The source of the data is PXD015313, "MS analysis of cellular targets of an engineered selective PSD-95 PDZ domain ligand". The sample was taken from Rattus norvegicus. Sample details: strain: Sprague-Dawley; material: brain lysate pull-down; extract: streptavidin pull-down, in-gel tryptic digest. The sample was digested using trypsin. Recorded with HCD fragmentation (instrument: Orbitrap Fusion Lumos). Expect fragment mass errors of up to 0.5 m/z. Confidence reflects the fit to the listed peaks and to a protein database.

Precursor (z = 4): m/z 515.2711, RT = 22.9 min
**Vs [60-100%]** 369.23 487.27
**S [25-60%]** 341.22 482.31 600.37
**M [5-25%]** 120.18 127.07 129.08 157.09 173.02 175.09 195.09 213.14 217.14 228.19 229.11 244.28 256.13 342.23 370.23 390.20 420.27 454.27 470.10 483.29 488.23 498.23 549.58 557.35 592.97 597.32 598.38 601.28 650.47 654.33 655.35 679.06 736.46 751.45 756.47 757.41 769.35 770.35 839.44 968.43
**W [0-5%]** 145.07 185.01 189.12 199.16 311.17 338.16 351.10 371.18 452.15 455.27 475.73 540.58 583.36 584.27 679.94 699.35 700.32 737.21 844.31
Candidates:
- RVILDGDSEE[Carbamidomethyl]MGVIPSKR (30%)
- RVILDGDSEEM[Carbamidomethyl]GVIPSKR (30%)
- RVILDGDSE[Carbamidomethyl]EMGVIPSKR (25%)
Too few site-determining ions to place the modification firmly.
Organism: Rattus norvegicus
Ions assigned for the first candidate: y(1)-H2O 157.09, y(1) 175.09, a(2) 228.19, b(2) 256.13, a(3) 341.22, b(3) 369.23, b(3) iso1 370.23, y(3) 390.20, a(4) 454.27, b(4) 482.31, b(4) iso1 483.29, y(4) 487.27, y(4) iso1 488.23, y(5)-NH3 583.36, y(10)-H2O^2 592.97, b(5) 597.32, b(5) iso1 598.38, y(5) 600.37, y(5) iso1 601.28, b(6) 654.33, b(6) iso1 655.35, y(6) 699.35, b(7)-H2O 751.45, y(7) 756.47, b(7) 769.35, b(8)-NH3 839.44, b(9)-NH3 968.43